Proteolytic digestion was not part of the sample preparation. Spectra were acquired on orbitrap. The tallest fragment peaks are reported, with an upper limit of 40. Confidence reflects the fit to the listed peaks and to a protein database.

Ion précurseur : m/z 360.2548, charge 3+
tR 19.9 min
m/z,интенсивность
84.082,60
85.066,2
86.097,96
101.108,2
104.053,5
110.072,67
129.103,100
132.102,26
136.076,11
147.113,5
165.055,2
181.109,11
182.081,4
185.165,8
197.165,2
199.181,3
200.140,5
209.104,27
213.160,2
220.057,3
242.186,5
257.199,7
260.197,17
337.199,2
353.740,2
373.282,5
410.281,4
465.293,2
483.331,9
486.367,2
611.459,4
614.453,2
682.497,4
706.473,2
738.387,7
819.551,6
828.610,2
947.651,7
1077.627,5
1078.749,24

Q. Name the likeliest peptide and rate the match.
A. HAKKKLIKL, 0.99

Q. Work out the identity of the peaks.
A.
mz,ion
84.082,immonium K-NH3
86.097,immonium L/I
101.108,immonium K
110.072,immonium H
132.102,y1
181.109,a2
200.140,internal-AK
209.104,b2
242.186,y2-H2O
257.199,internal-KK
260.197,y2
337.199,b3
353.740,b6(2+)
373.282,y3
410.281,b7(2+)
465.293,b4
486.367,y4
706.473,b6
819.551,b7
947.651,b8
1078.749,precursor

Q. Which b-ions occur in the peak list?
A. b2, b3, b4, b6, b7 and b8.

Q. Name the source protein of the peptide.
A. Small ribosomal subunit protein mS35 (MRPS35, P82673), residues 185 to 193.

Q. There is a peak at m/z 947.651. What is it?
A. That peak, m/z 947.651, is b8: the first 8 residues (HAKKKLIK), charge 1+.